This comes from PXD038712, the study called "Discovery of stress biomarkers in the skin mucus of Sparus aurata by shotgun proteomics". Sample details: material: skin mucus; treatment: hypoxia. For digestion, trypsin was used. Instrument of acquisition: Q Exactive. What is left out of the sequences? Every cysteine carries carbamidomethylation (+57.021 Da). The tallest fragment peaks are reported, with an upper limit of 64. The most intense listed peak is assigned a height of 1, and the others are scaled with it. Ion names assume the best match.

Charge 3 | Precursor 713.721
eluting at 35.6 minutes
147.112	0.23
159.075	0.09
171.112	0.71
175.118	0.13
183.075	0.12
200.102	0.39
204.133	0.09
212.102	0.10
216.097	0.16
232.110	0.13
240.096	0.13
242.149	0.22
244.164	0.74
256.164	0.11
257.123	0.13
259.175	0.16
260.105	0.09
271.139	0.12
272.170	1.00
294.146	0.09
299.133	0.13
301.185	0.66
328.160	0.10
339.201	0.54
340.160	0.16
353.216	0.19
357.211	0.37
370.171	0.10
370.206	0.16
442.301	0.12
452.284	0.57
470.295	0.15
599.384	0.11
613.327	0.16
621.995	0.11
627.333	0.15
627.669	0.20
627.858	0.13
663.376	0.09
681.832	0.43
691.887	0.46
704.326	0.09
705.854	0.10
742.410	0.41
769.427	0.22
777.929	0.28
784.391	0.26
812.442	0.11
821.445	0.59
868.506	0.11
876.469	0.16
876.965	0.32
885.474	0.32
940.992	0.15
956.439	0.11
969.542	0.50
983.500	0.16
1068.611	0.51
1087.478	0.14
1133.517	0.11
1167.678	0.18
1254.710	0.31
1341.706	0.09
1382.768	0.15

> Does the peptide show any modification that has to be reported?
No, there is none to report.

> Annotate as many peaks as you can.
y1: 147.112
int. SA: 159.075
b2: 171.112
int. AQ: 200.102
y2: 204.133
int. QS: 216.097
b3: 242.149
int. QQ: 257.123
int. AAQ: 271.139
y3: 301.185
int. AQQ: 328.160
int. ASVV: 357.211
int. SQPG: 370.171
b4: 370.206
y6: 613.327
y12++: 627.858
y13++: 663.376
y14++: 691.887
y15++: 742.410
y7: 769.427
y16++: 777.929
b17++: 812.442
y17++: 821.445
y18-H2O++: 876.469
y18-NH3++: 876.965
y18++: 885.474
y19-NH3++: 940.992
y9: 969.542
y10: 1068.611
y11: 1167.678
y12: 1254.710
y14: 1382.768

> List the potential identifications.
VAAQQSATGASVVTVRPSQPGK, very strong

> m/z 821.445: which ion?
The peak at m/z 821.445 belongs to y17++, i.e. the last 17 residues (SATGASVVTVRPSQPGK), charge 2+.

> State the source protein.
Host cell factor 1 (hcfc1a, A0A671W569), residues 483 to 504.

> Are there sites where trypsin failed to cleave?
Missed cleavages: none.

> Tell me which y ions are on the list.
y1, y2, y3, y6, y7, y9, y10, y11, y12, y13, y14, y15, y16, y17 and y18.